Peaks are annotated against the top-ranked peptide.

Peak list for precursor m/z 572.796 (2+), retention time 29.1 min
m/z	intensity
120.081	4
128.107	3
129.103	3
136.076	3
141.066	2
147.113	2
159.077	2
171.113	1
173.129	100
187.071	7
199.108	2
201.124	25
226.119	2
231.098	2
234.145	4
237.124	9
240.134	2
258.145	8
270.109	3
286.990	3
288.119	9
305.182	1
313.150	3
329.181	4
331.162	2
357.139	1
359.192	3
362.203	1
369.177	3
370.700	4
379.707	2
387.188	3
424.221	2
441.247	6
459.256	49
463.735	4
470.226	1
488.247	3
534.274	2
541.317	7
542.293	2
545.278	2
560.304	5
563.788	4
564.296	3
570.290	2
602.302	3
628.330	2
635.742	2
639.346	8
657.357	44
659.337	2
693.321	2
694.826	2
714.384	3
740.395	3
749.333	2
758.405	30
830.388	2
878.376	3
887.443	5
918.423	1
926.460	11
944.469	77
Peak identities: [(173.13, "a2"), (944.47, "y10"), (459.26, "y5"), (657.36, "y7"), (758.41, "y8"), (201.12, "b2"), (926.46, "y10-H2O"), (288.12, "int GET"), (639.35, "y7-H2O"), (258.15, "b3"), (187.07, "int GE"), (441.25, "y5-H2O"), (887.44, "y9"), (560.30, "y6"), (463.74, "y10-H2O²⁺"), (370.70, "y8-H2O²⁺"), (563.79, "precursor-H2O²⁺"), (329.18, "y7²⁺"), (234.15, "y2"), (129.10, "y1-H2O"), (740.40, "y8-H2O"), (387.19, "b4"), (313.15, "int PGAS"), (270.11, "int GET-H2O"), (359.19, "a4"), (369.18, "b4-H2O"), (159.08, "int AS"), (226.12, "int PGA"), (141.07, "int AS-H2O"), (147.11, "y1"), (231.10, "int ET"), (379.71, "y8²⁺"), (542.29, "y6-H2O"), (424.22, "int PTPGA"), (199.11, "int TP"), (240.13, "b3-H2O"), (305.18, "y3"), (171.11, "int IG"), (362.20, "y4"), (470.23, "b5-H2O")]
Likeliest peptide: SIGETPTPGASK
Chance of being right: 0.99
Formula: C48H81N13O19; Bond coverage: 10 of 11; Organism: Homo sapiens

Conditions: Taxon: Homo sapiens. MS2 fragmentation method: HCD.